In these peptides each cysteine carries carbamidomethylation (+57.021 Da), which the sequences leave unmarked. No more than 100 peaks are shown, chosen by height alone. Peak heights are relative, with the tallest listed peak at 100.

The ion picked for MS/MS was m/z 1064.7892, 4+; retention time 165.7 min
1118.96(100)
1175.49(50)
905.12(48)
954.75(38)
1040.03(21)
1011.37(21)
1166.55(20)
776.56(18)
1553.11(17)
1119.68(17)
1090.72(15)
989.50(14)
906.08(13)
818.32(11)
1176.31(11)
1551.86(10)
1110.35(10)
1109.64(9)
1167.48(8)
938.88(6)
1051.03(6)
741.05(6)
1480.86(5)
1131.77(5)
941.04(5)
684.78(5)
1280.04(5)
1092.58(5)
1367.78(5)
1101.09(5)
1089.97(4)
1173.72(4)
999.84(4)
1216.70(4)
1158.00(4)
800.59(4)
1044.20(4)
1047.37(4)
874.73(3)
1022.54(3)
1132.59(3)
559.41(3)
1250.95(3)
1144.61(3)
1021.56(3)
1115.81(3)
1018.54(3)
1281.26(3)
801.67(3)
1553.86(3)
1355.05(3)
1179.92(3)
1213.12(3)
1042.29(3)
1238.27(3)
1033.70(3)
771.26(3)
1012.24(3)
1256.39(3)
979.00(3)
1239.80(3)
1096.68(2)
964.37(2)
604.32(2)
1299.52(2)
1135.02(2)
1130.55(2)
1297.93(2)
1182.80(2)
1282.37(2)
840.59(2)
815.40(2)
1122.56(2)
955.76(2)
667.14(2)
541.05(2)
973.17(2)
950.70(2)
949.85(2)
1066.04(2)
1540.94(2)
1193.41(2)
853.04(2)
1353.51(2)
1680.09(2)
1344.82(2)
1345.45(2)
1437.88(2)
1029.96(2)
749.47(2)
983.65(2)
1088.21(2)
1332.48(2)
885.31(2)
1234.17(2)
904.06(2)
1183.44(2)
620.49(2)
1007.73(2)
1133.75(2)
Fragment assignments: none made
Peptide matches: unknown
Measured neutral mass: 4255.128 Da

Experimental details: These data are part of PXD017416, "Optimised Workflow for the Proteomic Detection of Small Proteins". Sample species: Bacillus subtilis subsp. subtilis str. 168. Sample conditions: strain: 168 trp+; material: cells; extract: Lys-C digest; method: LTQ Orbitrap Elite, CID. Fragmentation type: CID. The fragment scans are low resolution (about ±0.5 m/z).